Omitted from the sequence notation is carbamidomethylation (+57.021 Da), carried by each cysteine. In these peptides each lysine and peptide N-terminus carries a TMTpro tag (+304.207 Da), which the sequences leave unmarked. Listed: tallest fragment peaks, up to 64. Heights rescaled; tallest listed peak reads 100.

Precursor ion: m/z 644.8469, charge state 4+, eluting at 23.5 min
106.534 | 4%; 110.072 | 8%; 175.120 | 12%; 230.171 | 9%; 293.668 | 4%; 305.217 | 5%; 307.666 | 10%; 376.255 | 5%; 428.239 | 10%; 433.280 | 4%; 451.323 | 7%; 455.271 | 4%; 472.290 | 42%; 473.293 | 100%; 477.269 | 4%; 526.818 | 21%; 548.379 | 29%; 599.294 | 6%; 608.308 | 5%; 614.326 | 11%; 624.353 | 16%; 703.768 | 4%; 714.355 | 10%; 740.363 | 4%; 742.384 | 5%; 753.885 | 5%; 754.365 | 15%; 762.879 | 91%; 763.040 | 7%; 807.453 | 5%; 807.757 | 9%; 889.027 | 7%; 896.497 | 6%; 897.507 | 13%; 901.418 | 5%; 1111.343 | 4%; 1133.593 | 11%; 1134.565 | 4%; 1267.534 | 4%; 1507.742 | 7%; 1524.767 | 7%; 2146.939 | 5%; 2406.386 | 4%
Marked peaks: 175.120 [y1 +R]; 624.353 [y6]; 714.355 [y13^2]; 1524.767 [y14 +P]; 762.879 [y14^2]; 376.255 [b1 +A]; 526.818 [b4^2 +EKD]; 1507.742 [y14-17]; 754.365 [y14-17^2]; 305.217 [intact tag]
Peptide call: AEKDPPSMACTRPPSAPR [90%]
PTMs: only the fixed ones | Formula: C97[13C]14H184N28[15N]4O33S2 | Theoretical neutral mass: 2575.3496 Da | Backbone bonds with an ion: 5 of 17 | Neutral mass: 2575.358 Da | Order not shown by the fragments: E2-D4, P6-R12, P13-P17

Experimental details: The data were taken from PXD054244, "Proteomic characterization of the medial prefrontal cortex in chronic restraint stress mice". The sample material stems from Mus musculus. Enzymatic digestion was performed using trypsin. The mass spectrometer was Orbitrap Fusion Lumos.